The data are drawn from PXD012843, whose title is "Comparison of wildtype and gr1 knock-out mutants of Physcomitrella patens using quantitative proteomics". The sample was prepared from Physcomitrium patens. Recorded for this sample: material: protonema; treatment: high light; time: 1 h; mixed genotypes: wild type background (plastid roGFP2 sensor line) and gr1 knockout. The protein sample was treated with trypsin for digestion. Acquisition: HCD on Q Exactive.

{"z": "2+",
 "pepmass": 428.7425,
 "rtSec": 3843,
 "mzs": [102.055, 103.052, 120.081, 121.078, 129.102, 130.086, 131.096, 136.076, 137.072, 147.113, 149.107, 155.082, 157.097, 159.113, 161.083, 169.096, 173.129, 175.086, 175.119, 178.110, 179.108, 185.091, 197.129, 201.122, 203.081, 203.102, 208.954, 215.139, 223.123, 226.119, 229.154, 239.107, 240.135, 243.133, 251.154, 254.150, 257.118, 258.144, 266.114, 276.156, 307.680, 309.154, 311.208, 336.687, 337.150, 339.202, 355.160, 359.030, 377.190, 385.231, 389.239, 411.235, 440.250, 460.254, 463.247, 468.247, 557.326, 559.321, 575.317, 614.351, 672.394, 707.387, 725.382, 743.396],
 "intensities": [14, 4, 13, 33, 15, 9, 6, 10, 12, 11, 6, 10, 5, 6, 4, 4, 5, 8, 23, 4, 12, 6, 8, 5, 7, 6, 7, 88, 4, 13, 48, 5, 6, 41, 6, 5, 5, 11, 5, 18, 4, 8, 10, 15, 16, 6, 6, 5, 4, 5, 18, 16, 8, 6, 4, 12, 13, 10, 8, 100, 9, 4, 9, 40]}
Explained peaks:
y1 +K 147.113
y2 +E 276.156
y3 +L 389.239
y5 +PA 557.326
y6 +G 614.351
y6(2+) 307.680
y7 +E 743.396
b2 +LE 243.133
b5 +GPA 468.247
y1-18 129.102
y1-17 130.086
y2-18 258.144
y7-18 725.382
a2 215.139
a5 440.250
internal GP 155.082
internal PA 169.096
internal GPA 226.119
internal GPAL 339.202
internal EGPA 355.160
imm. E 102.055
Best candidate: LEGPALEK (confidence 0.99)
Formula: C38H65N9O13; Bond coverage: 6 of 7; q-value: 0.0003; Source protein: Alanine--tRNA ligase (LOC112278428, A0A2K1IB12); Residues: 792-799; Organism: Physcomitrium patens; Observed mass: 855.470 Da; Order taken from the database: P4-A5